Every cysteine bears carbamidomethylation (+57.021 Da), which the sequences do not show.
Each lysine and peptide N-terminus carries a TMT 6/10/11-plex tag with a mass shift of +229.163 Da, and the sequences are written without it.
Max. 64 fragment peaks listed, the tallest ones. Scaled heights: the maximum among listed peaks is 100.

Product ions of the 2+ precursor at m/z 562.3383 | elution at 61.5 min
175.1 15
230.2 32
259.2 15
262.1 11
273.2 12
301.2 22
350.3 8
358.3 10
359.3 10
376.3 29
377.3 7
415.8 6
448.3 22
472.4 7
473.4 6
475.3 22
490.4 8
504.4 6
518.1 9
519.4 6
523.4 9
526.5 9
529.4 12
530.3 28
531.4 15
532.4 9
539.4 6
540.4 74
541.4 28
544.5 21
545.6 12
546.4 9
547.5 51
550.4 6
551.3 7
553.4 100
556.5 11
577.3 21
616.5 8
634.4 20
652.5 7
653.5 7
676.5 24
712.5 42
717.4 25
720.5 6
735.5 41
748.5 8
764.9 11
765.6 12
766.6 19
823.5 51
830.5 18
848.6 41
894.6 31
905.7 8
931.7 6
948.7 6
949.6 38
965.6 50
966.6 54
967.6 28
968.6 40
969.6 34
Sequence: AFVSTLTR
Assignment confidence: 0.99
PTMs: only the fixed ones
Calculated monoisotopic mass: 1122.6600 Da
Share of listed intensity explained: 42%
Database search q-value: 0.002
Source protein: Fatty acid synthase (FASN, P49327)
Species: Homo sapiens
Marked peaks: 175.1 (y1), 259.2 (y2-NH3), 273.2 (a1), 301.2 (b1), 448.3 (b2), 472.4 (y4-H2O), 490.4 (y4), 519.4 (a3), 529.4 (b3-H2O), 547.5 (b3), 553.4 (precursor-H2O++), 577.3 (y5), 616.5 (b4-H2O), 634.4 (b4), 676.5 (y6), 717.4 (b5-H2O), 735.5 (b5), 823.5 (y7), 830.5 (b6-H2O), 848.6 (b6), 931.7 (b7-H2O), 949.6 (b7)

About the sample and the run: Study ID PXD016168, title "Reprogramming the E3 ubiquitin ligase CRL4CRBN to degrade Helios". Biological source: Homo sapiens. Recorded for this sample: run type: fraction series; strain: Jurkat; material: cells; health: T-cell acute lymphoblastic leukemia cell line; time: 4 hours; tmt channels: vehicle (DMSO) x3, ALV1 1 µM, ALV2 1 µM; fraction: 11. Enzyme used for proteolysis: trypsin. Instrument: Orbitrap Fusion Lumos; fragmentation: CID. Expect fragment mass errors of up to 0.5 m/z.